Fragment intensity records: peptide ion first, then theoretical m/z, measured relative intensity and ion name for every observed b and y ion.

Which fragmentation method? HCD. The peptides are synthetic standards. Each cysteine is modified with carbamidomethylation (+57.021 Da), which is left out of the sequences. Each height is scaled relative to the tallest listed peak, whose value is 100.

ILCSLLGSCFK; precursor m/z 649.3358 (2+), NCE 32
• 147.113 5 y1
• 227.175 39 b2
• 294.181 12 y2
• 387.206 15 b3
• 454.212 18 y3
• 474.238 15 b4
• 536.252 8 y9^2
• 541.244 19 y4
• 587.322 6 b5
• 592.794 1 y10^2
• 598.265 95 y5
• 711.349 81 y6
• 824.433 33 y7
• 911.466 68 y8
• 1071.496 100 y9
• 1184.580 15 y10

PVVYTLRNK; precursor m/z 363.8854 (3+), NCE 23
• 147.113 11 y1
• 197.128 21 b2
• 261.156 2 y2
• 296.197 5 b3
• 316.198 5 y5^2
• 397.730 25 y6^2
• 415.250 3 b7^2
• 417.257 4 y3
• 447.264 100 y7^2
• 459.260 4 b4
• 472.272 5 b8^2
• 496.798 55 y8^2
• 530.341 7 y4
• 631.389 22 y5
• 794.452 21 y6

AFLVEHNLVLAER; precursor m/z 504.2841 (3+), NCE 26
• 175.119 4 y1
• 219.113 21 b2
• 304.162 2 y2
• 332.197 5 b3
• 375.199 9 y3
• 462.751 2 b8^2
• 476.272 19 y8^2
• 488.283 33 y4
• 540.793 15 y9^2
• 587.351 17 y5
• 590.328 36 y10^2
• 646.870 100 y11^2
• 700.435 4 y6
• 720.404 8 y12^2
• 811.410 3 b7
• 814.478 8 y7
• 924.494 9 b8
• 1080.580 5 y9

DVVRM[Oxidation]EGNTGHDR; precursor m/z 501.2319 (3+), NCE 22
• 214.106 9 y3^2
• 215.103 36 b2
• 293.141 28 y5^2
• 350.162 16 y6^2
• 378.673 21 y7^2
• 402.189 9 b7^2
• 427.205 18 y3
• 459.211 11 b8^2
• 484.226 59 y4
• 509.735 33 b9^2
• 585.274 30 y5
• 594.762 24 y10^2
• 644.297 100 y11^2
• 664.288 20 b12^2
• 699.317 13 y6
• 746.350 13 b6
• 803.372 11 b7
• 917.415 14 b8

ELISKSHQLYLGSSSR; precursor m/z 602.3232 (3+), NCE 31
• 175.119 52 y1
• 243.134 51 b2
• 436.215 19 y4
• 462.251 18 b8^2
• 493.237 100 y5
• 574.296 15 y10^2
• 606.321 69 y6
• 617.812 16 y11^2
• 725.376 61 y13^2
• 769.384 68 y7
• 781.918 75 y14^2
• 882.468 31 y8

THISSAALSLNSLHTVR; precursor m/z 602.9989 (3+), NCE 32
• 175.119 11 y1
• 239.114 100 b2
• 256.651 9 y4^2
• 274.187 6 y2
• 313.193 2 y5^2
• 334.672 2 b7^2
• 352.198 35 b3
• 356.709 2 y6^2
• 375.235 20 y3
• 391.214 2 b8^2
• 413.730 11 y7^2
• 434.730 3 b9^2
• 439.230 7 b4
• 470.272 6 y8^2
• 512.294 40 y4
• 513.788 12 y9^2
• 526.262 2 b5
• 570.330 8 y10^2
• 597.299 15 b6
• 605.849 7 y11^2
• 625.378 17 y5
• 641.367 3 y12^2
• 668.336 40 b7
• 684.883 7 y13^2
• 712.410 29 y6
• 728.399 15 y14^2
• 781.420 17 b8
• 784.941 14 y15^2
• 826.453 69 y7
• 868.452 15 b9
• 939.537 33 y8
• 1026.569 68 y9
• 1139.653 22 y10
• 1210.690 9 y11
• 1281.727 2 y12
• 1368.759 2 y13
• 1455.791 2 y14